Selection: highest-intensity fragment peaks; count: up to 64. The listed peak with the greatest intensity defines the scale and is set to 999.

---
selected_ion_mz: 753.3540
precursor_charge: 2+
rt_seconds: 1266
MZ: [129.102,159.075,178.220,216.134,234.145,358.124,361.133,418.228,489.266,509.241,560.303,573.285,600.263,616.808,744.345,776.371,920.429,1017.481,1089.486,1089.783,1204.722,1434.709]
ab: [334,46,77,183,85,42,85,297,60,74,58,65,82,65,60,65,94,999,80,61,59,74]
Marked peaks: y1-H2O (129.102), b2 (159.075), y2-H2O (216.134), y2 (234.145), b4 (361.133), y4 (418.228), y5 (489.266), y11 2+ (509.241), y6 (560.303), y12 2+ (573.285), y13 2+ (616.808), p-H2O 2+ (744.345), y8 (776.371), y10 (920.429), y11 (1017.481)
Candidates:
#1 ASDSKPGSSEAAPSSK, probability 0.99
Monoisotopic mass: 1504.7005 Da
Matched intensity: 84%
Bonds covered: 10 of 15
Protein match: Brain acid soluble protein 1 (BASP1, P80723)
Position in protein: 169-184
Taxon: Homo sapiens
Measured neutral mass: 1504.693 Da
Peptide ends: one end was not made by the enzyme
Order taken from the database: A1-S2, G7-S8, S9-E10, P13-S14, S15-K16

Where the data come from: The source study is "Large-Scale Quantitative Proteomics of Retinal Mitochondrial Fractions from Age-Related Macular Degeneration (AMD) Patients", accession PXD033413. The analysed material came from Homo sapiens. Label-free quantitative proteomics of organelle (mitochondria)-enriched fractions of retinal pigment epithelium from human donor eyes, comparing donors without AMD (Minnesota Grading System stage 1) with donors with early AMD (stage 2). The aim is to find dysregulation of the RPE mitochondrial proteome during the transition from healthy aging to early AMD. Sample details: material: retinal pigment epithelium, organelle-enriched fraction; clinical group: no AMD (Minnesota Grading System stage 1). The digest was prepared with trypsin. What were the spectra measured on? Orbitrap Fusion Lumos.